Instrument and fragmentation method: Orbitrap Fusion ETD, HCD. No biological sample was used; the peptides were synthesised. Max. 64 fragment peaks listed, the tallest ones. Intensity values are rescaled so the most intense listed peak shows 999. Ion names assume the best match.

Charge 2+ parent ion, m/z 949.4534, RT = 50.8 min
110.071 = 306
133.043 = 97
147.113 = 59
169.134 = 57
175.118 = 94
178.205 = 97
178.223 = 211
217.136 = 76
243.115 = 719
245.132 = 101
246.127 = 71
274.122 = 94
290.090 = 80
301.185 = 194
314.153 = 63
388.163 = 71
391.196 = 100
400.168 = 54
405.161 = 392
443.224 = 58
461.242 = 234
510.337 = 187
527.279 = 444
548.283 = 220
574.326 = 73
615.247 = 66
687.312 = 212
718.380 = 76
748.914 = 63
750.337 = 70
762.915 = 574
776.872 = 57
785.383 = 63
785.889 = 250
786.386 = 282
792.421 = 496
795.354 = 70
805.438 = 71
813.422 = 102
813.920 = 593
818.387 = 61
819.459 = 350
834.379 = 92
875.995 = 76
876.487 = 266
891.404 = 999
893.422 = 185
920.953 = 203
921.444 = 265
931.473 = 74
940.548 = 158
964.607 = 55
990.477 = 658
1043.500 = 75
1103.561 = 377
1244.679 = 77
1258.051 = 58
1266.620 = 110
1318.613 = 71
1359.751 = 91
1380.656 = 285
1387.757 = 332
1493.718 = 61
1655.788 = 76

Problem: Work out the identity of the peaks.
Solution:
| m/z | ion |
|---|---|
| 133.043 | immonium C(cam) |
| 147.113 | y1+ |
| 217.136 | a2+ |
| 245.132 | b2+ |
| 301.185 | y3+ |
| 388.163 | int C[Carbamidomethyl]LN |
| 391.196 | int LNY |
| 405.161 | b3+ |
| 527.279 | y5+ |
| 687.312 | y6+ |
| 795.354 | b6+ |
| 818.387 | y14-H2O++ |
| 834.379 | y7+ |
| 891.404 | y8+ |
| 990.477 | y9+ |
| 1103.561 | y10+ |
| 1266.620 | y11+ |
| 1380.656 | y12+ |

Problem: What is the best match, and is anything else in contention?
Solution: IMC[Carbamidomethyl]LNYLVGFC[Carbamidomethyl]PEGPK - 99%

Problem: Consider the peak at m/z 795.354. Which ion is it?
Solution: That's b6+ at m/z 795.354, in other words the first 6 residues (IMCLNY), charge 1+.

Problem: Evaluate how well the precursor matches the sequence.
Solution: Calculation gives m/z 949.4541, hence an error of -0.7 ppm.